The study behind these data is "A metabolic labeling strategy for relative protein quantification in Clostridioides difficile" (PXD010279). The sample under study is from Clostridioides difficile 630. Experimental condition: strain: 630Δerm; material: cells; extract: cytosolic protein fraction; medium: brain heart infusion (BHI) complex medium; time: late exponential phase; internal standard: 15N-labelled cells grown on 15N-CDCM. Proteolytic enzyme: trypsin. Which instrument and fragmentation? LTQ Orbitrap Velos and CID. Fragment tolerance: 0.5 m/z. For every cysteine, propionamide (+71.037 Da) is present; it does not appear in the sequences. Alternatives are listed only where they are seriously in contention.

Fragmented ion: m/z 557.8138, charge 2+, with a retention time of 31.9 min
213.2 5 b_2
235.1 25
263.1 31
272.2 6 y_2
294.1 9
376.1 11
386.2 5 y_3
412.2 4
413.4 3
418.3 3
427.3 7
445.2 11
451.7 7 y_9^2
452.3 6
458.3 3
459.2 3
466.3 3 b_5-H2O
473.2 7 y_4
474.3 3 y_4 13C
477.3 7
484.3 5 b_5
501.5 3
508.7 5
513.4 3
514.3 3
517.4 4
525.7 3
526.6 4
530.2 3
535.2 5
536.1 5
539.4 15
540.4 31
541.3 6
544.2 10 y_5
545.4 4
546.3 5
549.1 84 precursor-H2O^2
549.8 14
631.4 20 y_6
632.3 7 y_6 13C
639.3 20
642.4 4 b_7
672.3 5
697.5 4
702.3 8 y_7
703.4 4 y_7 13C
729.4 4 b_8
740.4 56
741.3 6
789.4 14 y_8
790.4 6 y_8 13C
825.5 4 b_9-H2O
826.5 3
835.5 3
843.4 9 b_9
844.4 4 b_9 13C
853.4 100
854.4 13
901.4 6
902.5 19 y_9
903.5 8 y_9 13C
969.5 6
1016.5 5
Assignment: LVLSASASNPR, very strong, 99%
Backbone bonds with an ion: 8 of 10; Protein's organism: Clostridioides difficile